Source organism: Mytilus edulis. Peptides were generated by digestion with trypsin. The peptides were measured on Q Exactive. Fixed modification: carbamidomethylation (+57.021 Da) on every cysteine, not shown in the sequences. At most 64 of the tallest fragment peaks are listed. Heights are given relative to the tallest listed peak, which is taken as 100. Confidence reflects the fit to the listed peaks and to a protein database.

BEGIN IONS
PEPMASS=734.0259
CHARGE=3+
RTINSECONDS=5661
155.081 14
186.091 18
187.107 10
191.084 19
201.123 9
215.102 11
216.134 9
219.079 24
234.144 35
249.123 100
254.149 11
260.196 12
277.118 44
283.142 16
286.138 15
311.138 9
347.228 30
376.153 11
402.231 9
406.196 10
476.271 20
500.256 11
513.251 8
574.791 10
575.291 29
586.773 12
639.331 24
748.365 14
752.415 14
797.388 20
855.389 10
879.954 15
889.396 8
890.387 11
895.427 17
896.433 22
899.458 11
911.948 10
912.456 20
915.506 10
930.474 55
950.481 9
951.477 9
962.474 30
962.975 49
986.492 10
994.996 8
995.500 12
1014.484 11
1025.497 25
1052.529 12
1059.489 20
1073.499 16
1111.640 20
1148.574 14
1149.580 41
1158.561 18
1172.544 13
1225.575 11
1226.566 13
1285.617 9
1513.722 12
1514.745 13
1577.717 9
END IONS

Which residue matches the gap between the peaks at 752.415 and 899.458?
The spacing of 147.043 matches methionine (M) with oxidation, whose residue mass is 147.035.

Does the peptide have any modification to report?
Yes, it bears oxidation on M13.

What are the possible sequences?
FETGNARPAEIDM[Oxidation]LYELSK 0.99

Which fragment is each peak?
216.134 y2-H2O, 234.144 y2, 249.123 a2, 277.118 b2, 347.228 y3, 376.153 IDM[Oxidation] internal, 406.196 LYE internal, 476.271 y4, 639.331 y5, 752.415 y6, 879.954 y16-CH4SO 2+, 899.458 y7, 911.948 y16 2+, 912.456 y16 2+ isotope, 930.474 y17-CH4SO 2+, 950.481 y8-CH4SO, 951.477 y8-CH4SO isotope, 962.474 y17 2+, 962.975 y17 2+ isotope, 1014.484 y8, 1073.499 b10

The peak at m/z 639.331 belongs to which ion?
m/z 639.331 is y5: the last 5 residues (YELSK), charge 1+.

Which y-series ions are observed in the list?
y2, y3, y4, y5, y6, y7, y8, y16 and y17.